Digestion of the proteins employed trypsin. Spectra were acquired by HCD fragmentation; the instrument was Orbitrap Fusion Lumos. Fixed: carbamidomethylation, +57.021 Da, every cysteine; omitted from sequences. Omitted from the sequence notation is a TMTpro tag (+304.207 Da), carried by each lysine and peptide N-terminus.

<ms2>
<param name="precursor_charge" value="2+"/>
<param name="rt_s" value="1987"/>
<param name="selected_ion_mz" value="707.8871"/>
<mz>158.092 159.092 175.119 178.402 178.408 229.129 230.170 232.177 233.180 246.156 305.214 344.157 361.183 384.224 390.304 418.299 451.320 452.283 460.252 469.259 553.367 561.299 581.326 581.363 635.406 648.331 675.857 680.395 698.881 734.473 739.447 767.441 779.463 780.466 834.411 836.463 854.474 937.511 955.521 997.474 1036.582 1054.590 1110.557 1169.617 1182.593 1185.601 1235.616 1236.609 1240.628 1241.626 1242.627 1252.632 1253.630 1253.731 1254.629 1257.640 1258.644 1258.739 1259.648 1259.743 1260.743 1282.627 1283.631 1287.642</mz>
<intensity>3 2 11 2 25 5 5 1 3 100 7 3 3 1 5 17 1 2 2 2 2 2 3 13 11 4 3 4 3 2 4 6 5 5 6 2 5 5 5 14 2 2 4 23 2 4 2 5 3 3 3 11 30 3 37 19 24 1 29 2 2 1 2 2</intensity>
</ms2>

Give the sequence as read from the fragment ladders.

For the precursor at m/z 707.8871 in charge state 2+, the neutral mass is 1413.760 Da.

Take water plus a proton (19.018) as the start and read the y series from the C-terminus:
y1 175.119: +156.101 = R
y2 246.156: +71.037 = A
y3 361.183: +115.027 = D
y4 460.252: +99.069 = V
y5 561.299: +101.047 = T
y6 648.331: +87.032 = S
y7 834.411: +186.080 = W
y8 997.474: +163.063 = Y
Intact peptide (MH+) less the final y ion: 417.29 = L/I with the terminal +304.21

Start at 1.007 (a proton) and follow the b series from the N-terminus:
b1 418.299: +417.292 = L/I with the terminal +304.21
b2 581.363: +163.064 = Y
b3 767.441: +186.078 = W
b4 854.474: +87.033 = S
b5 955.521: +101.047 = T
b6 1054.590: +99.069 = V
b7 1169.617: +115.027 = D
MH+ - H2O - last b ion: 227.14 = a gap consistent with A + R, or L/I + N, or Q + V

The peptide in the match is LYWSTVDAR, at 1413.758 Da by calculation. The ladders do not distinguish L from I.

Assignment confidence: confident
Annotated peaks:
| m/z | ion |
|---|---|
| 175.119 | y1 |
| 246.156 | y2 |
| 361.183 | y3 |
| 460.252 | y4 |
| 561.299 | y5 |
| 648.331 | y6 |
| 834.411 | y7 |
| 997.474 | y8 |
| 418.299 | b1 |
| 581.363 | b2 |
| 767.441 | b3 |
| 854.474 | b4 |
| 955.521 | b5 |
| 1054.590 | b6 |
| 1169.617 | b7 |
| 158.092 | y1-NH3 |
| 229.129 | y2-NH3 |
| 344.157 | y3-NH3 |
| 836.463 | b4-H2O |
| 937.511 | b5-H2O |
| 1036.582 | b6-H2O |
| 390.304 | a1 |
| 553.367 | a2 |
| 739.447 | a3 |
| 698.881 | precursor-H2O++ |
| 159.092 | imm. W |
| 305.214 | whole tag |
Further peaks fit a co-eluting peptide: FEVVPSK (2+), giving y1 451.320, b2 581.326, y3 635.406, b3 680.395, y4 734.473, b4 779.463